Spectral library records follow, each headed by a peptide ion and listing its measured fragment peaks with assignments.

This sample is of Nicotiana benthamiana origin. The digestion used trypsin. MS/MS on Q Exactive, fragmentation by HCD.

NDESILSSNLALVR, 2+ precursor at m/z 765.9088
159.091 <68>  169.133 <145>  175.119 <236>(y1)  181.097 <109>  184.072 <69>  185.164 <67>  189.087 <97>  197.128 <210>
201.123 <108>(internal SI)  202.082 <104>(a2)  212.103 <77>  217.081 <112>  226.154 <70>  228.134 <64>(internal NL)  230.077 <404>(b2)  234.145 <67>
244.164 <387>  274.186 <74>(y2)  279.096 <67>  292.128 <186>  314.134 <83>  331.198 <105>  332.108 <80>(internal DES)  359.119 <230>(b3)
363.168 <105>  387.270 <72>(y3)  413.202 <91>  428.141 <319>(b4-H2O)  429.132 <75>  446.152 <194>(b4)  458.309 <86>(y4)  503.308 <87>
513.237 <75>  531.350 <80>  541.229 <140>(b5-H2O)  541.336 <203>  560.350 <79>  648.905 <86>  657.910 <255>  658.413 <286>
685.434 <85>(y6)  717.344 <64>  757.452 <65>  772.471 <220>(y7)  841.480 <64>(y8-H2O)  852.439 <96>  854.545 <165>  859.498 <769>(y8)
867.371 <71>  868.556 <177>  877.475 <76>  941.585 <247>  972.582 <999>(y9)  990.561 <158>  1005.602 <361>  1041.017 <65>
1085.675 <234>(y10)  1097.673 <218>  1118.693 <141>  1168.706 <115>  1172.693 <259>(y11)  1239.739 <269>  1301.743 <84>(y12)  1314.822 <62>
Est. probability: 0.99

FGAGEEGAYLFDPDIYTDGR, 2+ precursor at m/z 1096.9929
175.118 <27>(y1)  186.124 <25>  187.071 <54>(internal GE)  205.096 <59>(b2)  229.118 <30>(internal DI)  232.140 <202>(y2)  253.313 <26>  258.108 <37>(internal AGE)
267.402 <22>  276.133 <35>(b3)  288.133 <37>  292.126 <24>  315.131 <44>(internal GAGE)  316.114 <29>(internal GEE)  326.171 <30>(internal PDI)  333.153 <37>(b4)
347.169 <26>(y3)  399.157 <31>  434.205 <37>(a5)  444.179 <93>  448.216 <63>(y4)  462.198 <43>(b5)  554.220 <31>  563.247 <40>(a6)
572.240 <51>  573.230 <59>(b6-H2O)  591.243 <53>(b6)  611.279 <147>(y5)  617.261 <25>  678.271 <37>  684.287 <28>  691.294 <31>
701.296 <54>(b8-H2O)  719.305 <85>(b8)  724.361 <161>(y6)  733.346 <26>  823.325 <26>  830.372 <31>  837.346 <49>  854.367 <43>(a9)
864.356 <46>(b9-H2O)  882.360 <66>(b9)  936.438 <999>(y8)  946.466 <28>  977.431 <52>(b10-H2O)  995.455 <57>(b10)  1051.469 <212>(y9)  1088.519 <32>
1129.532 <45>  1198.533 <420>(y10)  1200.555 <45>  1311.619 <351>(y11)  1313.640 <44>  1474.681 <316>(y12)  1486.768 <54>  1545.724 <90>(y13)
1602.749 <224>(y14)  1603.726 <128>  1731.788 <106>(y15)
Est. probability: 0.99

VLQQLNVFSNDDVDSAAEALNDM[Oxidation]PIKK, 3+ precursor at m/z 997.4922
185.164 <187>(a2)  201.086 <126>  213.160 <161>(b2)  228.135 <161>  239.114 <91>  242.150 <217>  243.134 <97>  244.092 <119>
251.103 <177>  257.124 <267>  286.263 <95>  341.219 <262>(b3)  346.140 <92>  364.152 <243>  370.209 <106>(internal LQQ)  427.197 <91>
469.281 <157>(b4)  480.214 <104>  485.345 <145>(y4)  566.294 <151>  582.361 <119>(b5)  593.302 <120>  632.378 <166>(y5)  672.357 <255>
688.385 <235>  688.881 <257>  696.406 <123>(b6)  736.901 <999>  793.324 <106>  795.476 <213>(b7)  801.457 <182>  820.387 <172>
861.449 <181>(y7)  888.428 <143>  900.100 <115>  905.397 <134>  975.549 <122>  977.487 <155>  1024.991 <197>(y19^2+)  1025.477 <323>
1045.572 <121>(y9)  1066.506 <180>(y20-CH4SO^2+)  1098.509 <391>(y20^2+)  1110.605 <341>  1173.548 <153>  1174.602 <177>(y10)  1188.588 <162>  1205.069 <156>(y22^2+)
1205.565 <363>(y22^2+ isotope)  1245.650 <141>(y11)  1278.684 <160>  1279.676 <165>  1308.555 <152>  1311.634 <115>  1325.609 <203>  1375.750 <329>
1376.735 <146>  1403.698 <203>(y13)  1472.800 <393>  1473.784 <328>  1515.659 <207>  1516.651 <292>  1518.731 <194>(y14)  1519.718 <249>
Est. probability: 0.90